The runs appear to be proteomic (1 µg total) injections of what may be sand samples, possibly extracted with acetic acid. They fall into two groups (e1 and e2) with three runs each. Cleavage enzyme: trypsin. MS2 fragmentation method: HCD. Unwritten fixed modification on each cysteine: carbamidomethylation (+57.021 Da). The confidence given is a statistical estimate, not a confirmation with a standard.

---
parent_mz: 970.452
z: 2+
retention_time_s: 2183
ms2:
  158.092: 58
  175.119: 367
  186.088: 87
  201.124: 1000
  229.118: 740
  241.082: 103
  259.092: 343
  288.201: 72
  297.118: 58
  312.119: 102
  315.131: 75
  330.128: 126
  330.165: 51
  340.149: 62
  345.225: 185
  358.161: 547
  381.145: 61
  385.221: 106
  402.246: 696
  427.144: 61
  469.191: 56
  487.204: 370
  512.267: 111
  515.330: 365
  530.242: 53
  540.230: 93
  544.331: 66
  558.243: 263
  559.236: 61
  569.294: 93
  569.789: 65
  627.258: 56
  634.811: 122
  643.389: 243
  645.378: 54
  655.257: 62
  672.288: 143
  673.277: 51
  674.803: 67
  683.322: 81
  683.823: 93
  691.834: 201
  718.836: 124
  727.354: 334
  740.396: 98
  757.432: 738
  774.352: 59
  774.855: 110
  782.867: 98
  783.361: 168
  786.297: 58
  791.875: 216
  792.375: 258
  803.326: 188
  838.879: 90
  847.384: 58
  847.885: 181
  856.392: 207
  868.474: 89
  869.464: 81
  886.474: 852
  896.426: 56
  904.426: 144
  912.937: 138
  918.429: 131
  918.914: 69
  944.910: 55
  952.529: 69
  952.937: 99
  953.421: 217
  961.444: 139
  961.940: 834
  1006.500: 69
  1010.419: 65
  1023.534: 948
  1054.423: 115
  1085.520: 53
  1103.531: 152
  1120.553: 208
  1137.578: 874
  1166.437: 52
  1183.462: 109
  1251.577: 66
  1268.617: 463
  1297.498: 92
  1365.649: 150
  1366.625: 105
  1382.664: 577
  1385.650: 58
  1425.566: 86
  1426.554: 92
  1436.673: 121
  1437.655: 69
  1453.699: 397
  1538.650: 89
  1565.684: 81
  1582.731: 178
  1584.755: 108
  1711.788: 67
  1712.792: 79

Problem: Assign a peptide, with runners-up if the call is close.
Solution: {"DLEEANMNHENQLGGLR": "99%"}

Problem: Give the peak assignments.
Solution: y1 = 175.119 | y2 = 288.201 | y3 = 345.225 | y4 = 402.246 | y5 = 515.330 | y6 = 643.389 | y7 = 757.432 | y8 = 886.474 | y9 = 1023.534 | y9²⁺ = 512.267 | y10 = 1137.578 | y10²⁺ = 569.294 | y11 = 1268.617 | y11²⁺ = 634.811 | y12 = 1382.664 | y12²⁺ = 691.834 | y13 = 1453.699 | y13²⁺ = 727.354 | y14 = 1582.731 | y14²⁺ = 791.875 | y15 = 1711.788 | y15²⁺ = 856.392 | y16²⁺ = 912.937 | b2 = 229.118 | b3 = 358.161 | b4 = 487.204 | b5 = 558.243 | b6 = 672.288 | b7 = 803.326 | b9 = 1054.423 | b10 = 1183.462 | b12 = 1425.566 | b13 = 1538.650 | y1-NH3 = 158.092 | y4-NH3 = 385.221 | y9-NH3 = 1006.500 | y10-NH3 = 1120.553 | y12-NH3²⁺ = 683.322 | y13-NH3 = 1436.673 | y13-NH3²⁺ = 718.836 | y14-H2O²⁺ = 782.867 | y14-NH3²⁺ = 783.361 | y15-H2O²⁺ = 847.384 | y15-NH3²⁺ = 847.885 | y16-NH3²⁺ = 904.426 | b3-H2O = 340.149 | b4-H2O = 469.191 | b5-H2O = 540.230 | b6-NH3 = 655.257 | b7-NH3 = 786.297 | b10-NH3 = 1166.437 | a2 = 201.124 | a3 = 330.165 | a5 = 530.242 | precursor-H2O²⁺ = 961.444 | precursor-NH3²⁺ = 961.940 | internal AN = 186.088 | internal EE-H2O = 241.082 | internal EE = 259.092 | internal EAN-H2O = 297.118 | internal EEA-H2O = 312.119 | internal EAN = 315.131 | internal EEA = 330.128 | y12-NH3²⁺ M+1 = 683.823 | y14²⁺ M+1 = 792.375 | y15 M+1 = 1712.792

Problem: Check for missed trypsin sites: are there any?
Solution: No site was missed.

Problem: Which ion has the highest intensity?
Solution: The peak at m/z 201.124 is a2: the first 2 residues (DL), charge 1+, minus CO.